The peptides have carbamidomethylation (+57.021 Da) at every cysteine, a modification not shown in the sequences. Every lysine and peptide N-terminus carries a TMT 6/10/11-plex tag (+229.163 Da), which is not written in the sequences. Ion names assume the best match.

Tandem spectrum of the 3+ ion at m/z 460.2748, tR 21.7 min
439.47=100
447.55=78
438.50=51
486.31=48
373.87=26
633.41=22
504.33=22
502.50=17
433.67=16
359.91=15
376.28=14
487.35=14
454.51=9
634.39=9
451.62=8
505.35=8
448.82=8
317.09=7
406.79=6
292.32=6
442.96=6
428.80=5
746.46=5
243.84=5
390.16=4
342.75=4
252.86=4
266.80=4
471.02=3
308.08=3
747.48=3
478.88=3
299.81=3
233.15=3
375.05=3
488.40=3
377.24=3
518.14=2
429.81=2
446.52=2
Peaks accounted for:
| m/z | ion |
|---|---|
| 376.28 | y1 |
| 504.33 | y2 |
| 438.50 | b5²⁺ |
| 502.50 | b6²⁺ |
| 486.31 | y2-H2O |
| 454.51 | parent-H2O³⁺ |
| 377.24 | y1 13C |
| 505.35 | y2 13C |
Proposed sequence: EQFLQQK - 70%; QFLQEQK - 25%
The fragments do not clearly separate these candidates.

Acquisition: Organism of origin: Homo sapiens. Proteins were subjected to digestion with trypsin. Instrument and fragmentation method: Orbitrap Fusion Lumos, CID. The fragment scans are low resolution (about ±0.5 m/z).